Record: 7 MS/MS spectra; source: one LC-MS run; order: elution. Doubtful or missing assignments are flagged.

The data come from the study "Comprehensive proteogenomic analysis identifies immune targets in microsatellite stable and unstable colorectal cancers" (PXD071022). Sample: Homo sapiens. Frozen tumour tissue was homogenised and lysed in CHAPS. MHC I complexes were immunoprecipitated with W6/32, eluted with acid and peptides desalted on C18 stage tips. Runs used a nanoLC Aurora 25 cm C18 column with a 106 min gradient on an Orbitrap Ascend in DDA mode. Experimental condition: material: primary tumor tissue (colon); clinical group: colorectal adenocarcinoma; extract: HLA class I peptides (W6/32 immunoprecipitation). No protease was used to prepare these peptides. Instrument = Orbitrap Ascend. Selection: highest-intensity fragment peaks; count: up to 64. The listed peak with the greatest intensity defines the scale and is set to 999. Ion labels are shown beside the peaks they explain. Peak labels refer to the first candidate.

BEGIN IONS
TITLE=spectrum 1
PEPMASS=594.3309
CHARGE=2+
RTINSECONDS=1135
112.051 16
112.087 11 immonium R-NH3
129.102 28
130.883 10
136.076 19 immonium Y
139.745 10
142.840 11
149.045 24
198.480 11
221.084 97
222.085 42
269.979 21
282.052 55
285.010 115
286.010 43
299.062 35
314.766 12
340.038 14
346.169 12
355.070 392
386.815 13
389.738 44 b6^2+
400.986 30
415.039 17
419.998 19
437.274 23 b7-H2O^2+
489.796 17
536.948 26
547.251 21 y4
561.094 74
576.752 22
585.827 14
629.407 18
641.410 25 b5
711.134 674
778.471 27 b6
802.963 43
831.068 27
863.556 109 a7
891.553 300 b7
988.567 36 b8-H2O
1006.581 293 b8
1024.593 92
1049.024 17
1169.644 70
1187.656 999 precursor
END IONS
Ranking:
1. IKRKDHIDY, 0.95
Modified residues: none | Calculated monoisotopic mass: 1186.6459 Da | Precursor mass error: +1.2 ppm | Stretches of unproven order: I1-D5

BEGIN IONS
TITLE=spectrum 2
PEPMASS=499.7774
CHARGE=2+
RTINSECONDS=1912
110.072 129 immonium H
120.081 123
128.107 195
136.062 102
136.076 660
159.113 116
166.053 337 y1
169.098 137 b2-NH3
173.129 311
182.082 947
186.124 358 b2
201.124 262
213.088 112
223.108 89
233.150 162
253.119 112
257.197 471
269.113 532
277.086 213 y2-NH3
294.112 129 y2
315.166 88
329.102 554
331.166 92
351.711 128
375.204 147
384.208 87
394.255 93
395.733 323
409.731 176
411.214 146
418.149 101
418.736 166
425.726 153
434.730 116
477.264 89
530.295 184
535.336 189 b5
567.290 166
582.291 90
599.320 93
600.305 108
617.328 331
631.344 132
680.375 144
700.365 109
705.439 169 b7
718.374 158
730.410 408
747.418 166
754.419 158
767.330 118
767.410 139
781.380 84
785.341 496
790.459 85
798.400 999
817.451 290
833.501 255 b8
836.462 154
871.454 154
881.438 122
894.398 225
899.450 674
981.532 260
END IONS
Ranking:
1. GKHVIGLQM(+15.99), 0.90
Modified residues: oxidation on M9 | Calculated monoisotopic mass: 997.5379 Da | Precursor mass error: +2.4 ppm | Stretches of unproven order: G1-K2, H3-I5, G6-L7

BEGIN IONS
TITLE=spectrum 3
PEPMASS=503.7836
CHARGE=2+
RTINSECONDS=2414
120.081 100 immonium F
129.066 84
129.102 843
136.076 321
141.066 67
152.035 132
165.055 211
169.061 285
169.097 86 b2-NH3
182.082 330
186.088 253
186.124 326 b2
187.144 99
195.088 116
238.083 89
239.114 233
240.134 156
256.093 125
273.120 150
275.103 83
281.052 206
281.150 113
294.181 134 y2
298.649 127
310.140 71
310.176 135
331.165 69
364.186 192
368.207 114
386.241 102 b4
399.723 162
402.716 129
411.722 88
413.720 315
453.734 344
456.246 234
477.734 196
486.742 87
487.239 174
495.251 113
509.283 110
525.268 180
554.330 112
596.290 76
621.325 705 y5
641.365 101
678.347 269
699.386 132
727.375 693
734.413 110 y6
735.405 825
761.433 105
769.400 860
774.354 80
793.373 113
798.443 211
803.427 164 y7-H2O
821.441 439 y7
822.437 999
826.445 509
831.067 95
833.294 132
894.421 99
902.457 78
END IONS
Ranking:
1. GKSLPTEKF, 0.60
2. GKSIPTEKF, 0.35
These differ only by I and L, which have the same mass.
Probable co-eluting peptide: GQSPLSQKY [z=2] - y1 182.082, b2 186.088, b3 273.120, y2 310.176, y4 525.268, y6 735.405, y7 822.437, b8 826.445

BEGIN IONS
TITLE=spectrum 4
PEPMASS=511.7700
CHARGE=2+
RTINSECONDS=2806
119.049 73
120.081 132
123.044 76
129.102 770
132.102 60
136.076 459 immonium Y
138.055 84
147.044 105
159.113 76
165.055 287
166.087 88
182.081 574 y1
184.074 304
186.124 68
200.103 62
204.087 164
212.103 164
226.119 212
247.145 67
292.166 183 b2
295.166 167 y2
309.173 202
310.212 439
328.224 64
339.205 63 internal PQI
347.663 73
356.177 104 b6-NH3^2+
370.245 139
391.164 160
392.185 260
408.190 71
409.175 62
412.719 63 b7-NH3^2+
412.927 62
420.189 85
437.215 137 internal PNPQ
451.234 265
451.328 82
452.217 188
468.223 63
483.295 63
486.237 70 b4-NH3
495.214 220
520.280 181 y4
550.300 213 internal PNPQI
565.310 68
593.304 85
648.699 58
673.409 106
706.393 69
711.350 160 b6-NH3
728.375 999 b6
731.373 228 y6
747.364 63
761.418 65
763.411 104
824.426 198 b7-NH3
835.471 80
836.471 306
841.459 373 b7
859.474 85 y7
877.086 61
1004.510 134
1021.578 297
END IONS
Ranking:
1. YKPNPQIY, 0.99
Modified residues: none | Calculated monoisotopic mass: 1021.5233 Da | Precursor mass error: +2.1 ppm | Stretches of unproven order: P3-N4, P5-Q6

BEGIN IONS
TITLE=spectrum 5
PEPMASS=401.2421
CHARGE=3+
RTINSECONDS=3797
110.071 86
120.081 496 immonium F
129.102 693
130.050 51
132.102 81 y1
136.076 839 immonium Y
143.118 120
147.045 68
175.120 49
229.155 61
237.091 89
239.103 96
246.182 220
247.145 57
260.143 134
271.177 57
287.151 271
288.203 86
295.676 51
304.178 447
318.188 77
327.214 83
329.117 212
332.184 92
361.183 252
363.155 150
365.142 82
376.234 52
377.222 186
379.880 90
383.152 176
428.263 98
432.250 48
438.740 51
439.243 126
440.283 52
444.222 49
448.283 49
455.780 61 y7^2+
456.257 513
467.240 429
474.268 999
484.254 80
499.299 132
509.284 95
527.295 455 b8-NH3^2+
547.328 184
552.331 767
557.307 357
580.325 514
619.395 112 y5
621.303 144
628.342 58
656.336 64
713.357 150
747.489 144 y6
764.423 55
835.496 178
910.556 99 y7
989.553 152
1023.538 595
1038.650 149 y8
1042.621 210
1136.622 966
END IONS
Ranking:
1. YKYKARIFL, 0.99
Modified residues: none | Calculated monoisotopic mass: 1200.7019 Da | Precursor mass error: +2.1 ppm | Stretches of unproven order: A5-F8
Probable co-eluting peptide: FRYLM(+15.99)GERL [z=3] - y2 288.203, b2 304.178, b3 467.240, y4 474.268, b4 580.325, y5 621.303

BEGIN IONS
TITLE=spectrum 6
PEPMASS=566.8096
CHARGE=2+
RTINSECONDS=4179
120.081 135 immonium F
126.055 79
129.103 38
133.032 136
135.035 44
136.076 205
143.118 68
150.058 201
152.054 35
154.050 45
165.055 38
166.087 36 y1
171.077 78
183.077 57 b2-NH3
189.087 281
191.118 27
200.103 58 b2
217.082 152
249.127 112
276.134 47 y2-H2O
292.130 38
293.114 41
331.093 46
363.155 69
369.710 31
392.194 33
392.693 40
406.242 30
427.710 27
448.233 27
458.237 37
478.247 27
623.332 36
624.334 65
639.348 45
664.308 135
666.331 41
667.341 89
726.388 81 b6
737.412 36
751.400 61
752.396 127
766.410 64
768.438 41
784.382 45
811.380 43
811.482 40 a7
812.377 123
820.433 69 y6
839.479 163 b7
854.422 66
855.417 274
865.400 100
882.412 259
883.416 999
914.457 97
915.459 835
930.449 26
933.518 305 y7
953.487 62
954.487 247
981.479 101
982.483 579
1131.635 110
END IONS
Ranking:
1. AQLERQLQF, 0.90
Modified residues: none | Calculated monoisotopic mass: 1131.6037 Da | Precursor mass error: +0.9 ppm | Stretches of unproven order: A1-Q2, E4-Q6
Probable co-eluting peptide: SEYQRFAVM [z=2] - y1 150.058, b2 217.082, y2 249.127, y5 623.332, b5 664.308, b6 811.380, b7 882.412, y7 914.457, b8 981.479

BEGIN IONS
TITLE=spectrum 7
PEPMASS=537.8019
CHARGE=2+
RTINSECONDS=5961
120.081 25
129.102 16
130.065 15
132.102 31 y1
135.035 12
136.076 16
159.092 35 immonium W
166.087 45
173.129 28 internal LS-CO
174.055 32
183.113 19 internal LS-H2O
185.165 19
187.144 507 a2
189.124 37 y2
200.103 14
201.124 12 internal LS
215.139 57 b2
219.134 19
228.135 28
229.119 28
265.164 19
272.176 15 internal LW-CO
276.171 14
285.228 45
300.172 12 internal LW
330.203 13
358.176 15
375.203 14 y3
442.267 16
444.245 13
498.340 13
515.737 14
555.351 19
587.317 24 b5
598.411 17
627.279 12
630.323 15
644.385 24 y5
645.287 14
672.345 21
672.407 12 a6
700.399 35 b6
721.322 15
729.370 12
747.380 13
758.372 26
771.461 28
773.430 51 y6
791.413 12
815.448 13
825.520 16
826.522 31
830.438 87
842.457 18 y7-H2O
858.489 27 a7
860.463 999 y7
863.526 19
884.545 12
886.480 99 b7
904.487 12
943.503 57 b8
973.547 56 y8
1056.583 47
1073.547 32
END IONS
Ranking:
1. TLSERLWGL, 0.99
Modified residues: none | Calculated monoisotopic mass: 1073.5869 Da | Precursor mass error: +2.1 ppm | Stretches of unproven order: none